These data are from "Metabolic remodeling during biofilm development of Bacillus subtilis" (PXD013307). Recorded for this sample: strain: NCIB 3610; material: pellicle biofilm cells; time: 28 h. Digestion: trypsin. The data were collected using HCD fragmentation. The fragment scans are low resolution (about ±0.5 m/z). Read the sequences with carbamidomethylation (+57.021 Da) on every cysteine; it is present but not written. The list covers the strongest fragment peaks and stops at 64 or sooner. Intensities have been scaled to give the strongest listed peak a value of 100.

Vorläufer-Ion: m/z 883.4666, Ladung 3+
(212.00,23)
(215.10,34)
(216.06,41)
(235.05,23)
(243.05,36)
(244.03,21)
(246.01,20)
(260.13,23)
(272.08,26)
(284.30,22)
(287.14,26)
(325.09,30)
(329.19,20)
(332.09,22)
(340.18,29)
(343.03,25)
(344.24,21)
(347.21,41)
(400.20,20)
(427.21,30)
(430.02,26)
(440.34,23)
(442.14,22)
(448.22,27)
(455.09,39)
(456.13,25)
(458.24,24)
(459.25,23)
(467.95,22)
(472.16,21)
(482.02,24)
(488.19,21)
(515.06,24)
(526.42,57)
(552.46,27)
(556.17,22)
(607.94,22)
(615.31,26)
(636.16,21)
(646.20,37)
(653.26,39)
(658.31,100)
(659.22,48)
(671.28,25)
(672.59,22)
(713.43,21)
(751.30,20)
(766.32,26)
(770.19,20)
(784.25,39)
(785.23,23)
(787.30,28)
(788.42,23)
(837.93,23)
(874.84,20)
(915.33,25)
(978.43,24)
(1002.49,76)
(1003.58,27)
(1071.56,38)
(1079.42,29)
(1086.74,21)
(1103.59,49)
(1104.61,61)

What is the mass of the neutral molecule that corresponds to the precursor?
2647.378 Da, found by subtracting 1.00728 from the m/z and multiplying the difference by 3.

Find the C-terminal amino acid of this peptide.
Lysine, i.e. K.

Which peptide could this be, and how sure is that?
LGLTASQISQALM(ox)SQTSQEPLTTVK
Reliability: 0.99

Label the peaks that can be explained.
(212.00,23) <unassigned>
(215.10,34) <unassigned>
(216.06,41) <unassigned>
(235.05,23) <unassigned>
(243.05,36) <unassigned>
(244.03,21) <unassigned>
(246.01,20) <y2>
(260.13,23) <unassigned>
(272.08,26) <unassigned>
(284.30,22) <unassigned>
(287.14,26) <unassigned>
(325.09,30) <unassigned>
(329.19,20) <y3-H2O>
(332.09,22) <unassigned>
(340.18,29) <unassigned>
(343.03,25) <unassigned>
(344.24,21) <unassigned>
(347.21,41) <y3>
(400.20,20) <unassigned>
(427.21,30) <unassigned>
(430.02,26) <unassigned>
(440.34,23) <unassigned>
(442.14,22) <unassigned>
(448.22,27) <y4>
(455.09,39) <unassigned>
(456.13,25) <unassigned>
(458.24,24) <y8²⁺>
(459.25,23) <unassigned>
(467.95,22) <unassigned>
(472.16,21) <unassigned>
(482.02,24) <unassigned>
(488.19,21) <unassigned>
(515.06,24) <unassigned>
(526.42,57) <unassigned>
(552.46,27) <y10²⁺>
(556.17,22) <unassigned>
(607.94,22) <unassigned>
(615.31,26) <unassigned>
(636.16,21) <unassigned>
(646.20,37) <unassigned>
(653.26,39) <b7-H2O>
(658.31,100) <y6>
(659.22,48) <y6+i>
(671.28,25) <b7>
(672.59,22) <unassigned>
(713.43,21) <unassigned>
(751.30,20) <unassigned>
(766.32,26) <unassigned>
(770.19,20) <unassigned>
(784.25,39) <unassigned>
(785.23,23) <unassigned>
(787.30,28) <y7>
(788.42,23) <unassigned>
(837.93,23) <unassigned>
(874.84,20) <unassigned>
(915.33,25) <y8>
(978.43,24) <unassigned>
(1002.49,76) <y9>
(1003.58,27) <y9+i>
(1071.56,38) <unassigned>
(1079.42,29) <unassigned>
(1086.74,21) <unassigned>
(1103.59,49) <y10>
(1104.61,61) <unassigned>

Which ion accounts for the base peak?
Assignment for m/z 658.31: y6, i.e. the last 6 residues (PLTTVK), charge 1+.

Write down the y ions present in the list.
y2, y3, y4, y6, y7, y8, y9 and y10.